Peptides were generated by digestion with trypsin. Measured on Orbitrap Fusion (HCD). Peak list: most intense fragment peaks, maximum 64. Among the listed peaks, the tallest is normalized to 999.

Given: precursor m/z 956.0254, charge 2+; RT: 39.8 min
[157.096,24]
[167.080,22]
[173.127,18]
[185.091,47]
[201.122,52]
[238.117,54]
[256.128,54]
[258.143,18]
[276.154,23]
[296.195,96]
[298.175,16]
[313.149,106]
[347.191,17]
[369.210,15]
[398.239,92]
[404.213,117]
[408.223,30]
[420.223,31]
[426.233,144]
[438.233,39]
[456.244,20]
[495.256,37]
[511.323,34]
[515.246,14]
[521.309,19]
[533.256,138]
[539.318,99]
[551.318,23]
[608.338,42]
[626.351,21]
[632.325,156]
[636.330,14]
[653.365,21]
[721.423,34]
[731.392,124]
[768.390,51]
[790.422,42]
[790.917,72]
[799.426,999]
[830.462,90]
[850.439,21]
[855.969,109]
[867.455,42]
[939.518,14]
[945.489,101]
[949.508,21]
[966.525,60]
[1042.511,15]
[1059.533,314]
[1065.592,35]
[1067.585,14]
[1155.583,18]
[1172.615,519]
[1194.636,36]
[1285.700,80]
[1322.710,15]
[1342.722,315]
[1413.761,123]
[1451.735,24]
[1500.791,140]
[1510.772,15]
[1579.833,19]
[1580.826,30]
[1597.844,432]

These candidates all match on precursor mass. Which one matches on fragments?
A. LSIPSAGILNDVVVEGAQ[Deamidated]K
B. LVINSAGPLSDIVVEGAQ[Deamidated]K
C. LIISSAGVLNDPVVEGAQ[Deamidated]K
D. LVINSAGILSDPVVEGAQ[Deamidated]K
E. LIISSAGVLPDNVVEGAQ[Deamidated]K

LSIPSAGILNDVVVEGAQ[Deamidated]K, choice A.

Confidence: high
Fragment ions:
157.096 → internal-PS-CO
167.080 → internal-PS-H2O
173.127 → a2
185.091 → internal-PS
201.122 → b2
238.117 → internal-PSA-H2O
256.128 → internal-PSA
258.143 → y2-H2O
276.154 → y2
296.195 → b3-H2O
298.175 → internal-SIP
313.149 → internal-PSAG
347.191 → y3
369.210 → internal-IPSA
398.239 → internal-GILN
404.213 → y4
426.233 → internal-PSAGI
456.244 → internal-ILND
515.246 → y5-H2O
533.256 → y5
539.318 → internal-PSAGIL
551.318 → b6-H2O
608.338 → b7-H2O
626.351 → b7
632.325 → y6
721.423 → b8-H2O
731.392 → y7
790.422 → y16-H2O++
790.917 → y16-NH3++
799.426 → y16++
830.462 → y8
855.969 → y17++
945.489 → y9
1042.511 → y10-NH3
1059.533 → y10
1155.583 → y11-NH3
1172.615 → y11
1285.700 → y12
1342.722 → y13
1413.761 → y14
1500.791 → y15
1579.833 → y16-H2O
1580.826 → y16-NH3
1597.844 → y16